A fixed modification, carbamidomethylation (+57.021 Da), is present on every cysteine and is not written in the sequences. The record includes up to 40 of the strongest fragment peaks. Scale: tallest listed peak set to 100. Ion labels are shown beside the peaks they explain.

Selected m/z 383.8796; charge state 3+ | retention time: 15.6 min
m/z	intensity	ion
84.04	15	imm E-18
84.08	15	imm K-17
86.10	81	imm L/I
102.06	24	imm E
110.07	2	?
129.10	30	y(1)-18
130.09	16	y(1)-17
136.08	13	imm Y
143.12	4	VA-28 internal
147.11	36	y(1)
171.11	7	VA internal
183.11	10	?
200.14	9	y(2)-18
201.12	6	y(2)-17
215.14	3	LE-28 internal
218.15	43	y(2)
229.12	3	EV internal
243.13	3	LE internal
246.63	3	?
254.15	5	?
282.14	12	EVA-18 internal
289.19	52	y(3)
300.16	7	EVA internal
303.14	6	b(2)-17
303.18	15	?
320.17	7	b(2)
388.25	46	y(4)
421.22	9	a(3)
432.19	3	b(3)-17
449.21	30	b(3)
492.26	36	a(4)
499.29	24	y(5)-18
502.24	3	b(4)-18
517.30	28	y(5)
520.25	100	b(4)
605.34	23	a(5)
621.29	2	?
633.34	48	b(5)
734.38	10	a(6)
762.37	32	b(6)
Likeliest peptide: YREALEVAAK (secure)
Elemental formula: C51H84N14O16; Error: -1.7 ppm; Protein match: BRO domain-containing protein 1 (SMACR_01835, A0A8S9A5V3); Residues: 512-521; Taxon: Sordaria macrospora; Measured neutral mass: 1148.617 Da; Residues the ladder does not order: Y1-R2

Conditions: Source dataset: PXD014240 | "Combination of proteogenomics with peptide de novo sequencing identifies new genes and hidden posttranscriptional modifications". Organism(s): Sordaria macrospora. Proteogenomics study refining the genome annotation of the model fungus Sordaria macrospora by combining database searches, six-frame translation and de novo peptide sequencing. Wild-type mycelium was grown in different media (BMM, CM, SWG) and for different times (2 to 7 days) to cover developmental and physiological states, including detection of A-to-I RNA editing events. The sample: strain: R19027 (wild type); genotype: wild type; genome: PRJNA391581; material: mycelium; time: 7 days; medium: BMM liquid medium; method: trypsin digestion, pH 8. Enzyme used for proteolysis: trypsin.